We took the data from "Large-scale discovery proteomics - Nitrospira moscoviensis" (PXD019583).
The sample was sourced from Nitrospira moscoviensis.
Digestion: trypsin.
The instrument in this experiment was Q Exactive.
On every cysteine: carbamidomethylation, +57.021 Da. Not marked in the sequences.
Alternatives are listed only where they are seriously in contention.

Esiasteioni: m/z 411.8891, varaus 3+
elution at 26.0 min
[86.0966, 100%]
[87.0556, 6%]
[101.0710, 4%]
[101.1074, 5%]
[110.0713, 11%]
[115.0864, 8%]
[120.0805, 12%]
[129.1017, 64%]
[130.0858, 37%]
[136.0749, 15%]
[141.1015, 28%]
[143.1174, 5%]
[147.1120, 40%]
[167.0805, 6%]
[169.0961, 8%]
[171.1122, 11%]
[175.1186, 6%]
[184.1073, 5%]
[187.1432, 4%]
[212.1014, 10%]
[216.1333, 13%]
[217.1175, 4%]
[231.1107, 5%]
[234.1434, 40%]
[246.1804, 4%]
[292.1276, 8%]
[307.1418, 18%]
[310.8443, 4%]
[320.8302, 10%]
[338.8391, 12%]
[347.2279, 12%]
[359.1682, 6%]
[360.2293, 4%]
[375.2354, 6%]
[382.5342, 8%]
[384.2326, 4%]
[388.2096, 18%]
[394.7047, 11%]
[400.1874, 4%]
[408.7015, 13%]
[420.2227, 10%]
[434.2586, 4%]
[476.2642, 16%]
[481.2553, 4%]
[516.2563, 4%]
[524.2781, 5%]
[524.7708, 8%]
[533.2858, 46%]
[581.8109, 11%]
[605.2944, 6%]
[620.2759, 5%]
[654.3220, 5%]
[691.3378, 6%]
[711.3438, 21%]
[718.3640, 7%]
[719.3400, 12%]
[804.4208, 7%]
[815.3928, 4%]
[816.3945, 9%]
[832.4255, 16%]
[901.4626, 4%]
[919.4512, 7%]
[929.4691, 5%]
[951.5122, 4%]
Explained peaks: 147.1120 y1, 234.1434 y2, 347.2279 y3, 375.2354 y6(2+), 951.5122 y8, 476.2642 y8(2+), 533.2858 y9(2+), 581.8109 y10(2+), 388.2096 y10(3+), 169.0961 b2, 129.1017 y1-H2O, 130.0858 y1-NH3, 216.1333 y2-H2O, 217.1175 y2-NH3, 524.2781 y9-H2O(2+), 524.7708 y9-NH3(2+), 141.1015 a2, 184.1073 internal-PN-CO, 212.1014 internal-PN, 359.1682 internal-SDR, 360.2293 internal-FVL, 86.0966 imm L/I, 87.0556 imm N, 101.1074 imm K, 120.0805 imm F
Proposed sequence: APNSDRFVLSK
Match confidence: 99%
Modified residues: none; Formula: C54H88N16O17; Precursor error: -4.7 ppm; Matched intensity: 62%; Bond coverage: 7 of 10; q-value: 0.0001; Protein: Transketolase (Tktl, A0A0K2GG43); Location: 64-74; Taxon: Nitrospira moscoviensis; Neutral mass: 1232.645 Da; Order taken from the database: S4-D5, R6-V8